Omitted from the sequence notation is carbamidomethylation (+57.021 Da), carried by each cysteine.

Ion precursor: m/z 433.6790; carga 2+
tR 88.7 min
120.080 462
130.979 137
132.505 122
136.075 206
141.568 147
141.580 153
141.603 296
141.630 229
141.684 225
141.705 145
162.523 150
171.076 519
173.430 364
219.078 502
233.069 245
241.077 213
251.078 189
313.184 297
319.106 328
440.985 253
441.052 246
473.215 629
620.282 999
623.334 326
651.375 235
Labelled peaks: immonium F (120.080), a2 (219.078), y3 (313.184), y4 (473.215), y5 (620.282)
Likeliest peptide: DMFCAGR[Label:13C(6)15N(4)]
ID confidence: very strong
Chemical formula: C28[13C]6H53N7[15N]4O11S2
Theoretical neutral mass: 865.3450 Da
Intensity explained: 38%
Backbone bonds with an ion: 3 of 6
Precursor neutral mass: 865.343 Da
Residues whose order the peaks leave open: D1-M2, A5-R7

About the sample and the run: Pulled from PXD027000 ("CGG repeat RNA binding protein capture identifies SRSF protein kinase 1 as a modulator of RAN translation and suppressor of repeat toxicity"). The origin of the sample is Homo sapiens. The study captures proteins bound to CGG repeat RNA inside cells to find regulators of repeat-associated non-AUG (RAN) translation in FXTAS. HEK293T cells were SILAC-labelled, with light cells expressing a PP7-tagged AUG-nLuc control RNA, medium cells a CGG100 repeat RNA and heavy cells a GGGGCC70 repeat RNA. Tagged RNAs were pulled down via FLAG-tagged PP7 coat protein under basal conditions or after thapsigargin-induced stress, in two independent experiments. Recorded for this sample: strain: HEK293T; material: cells; extract: FLAG pull-down of PP7-tagged RNA. Digestion protease: trypsin. Spectra were acquired by HCD fragmentation; the instrument was Orbitrap Fusion.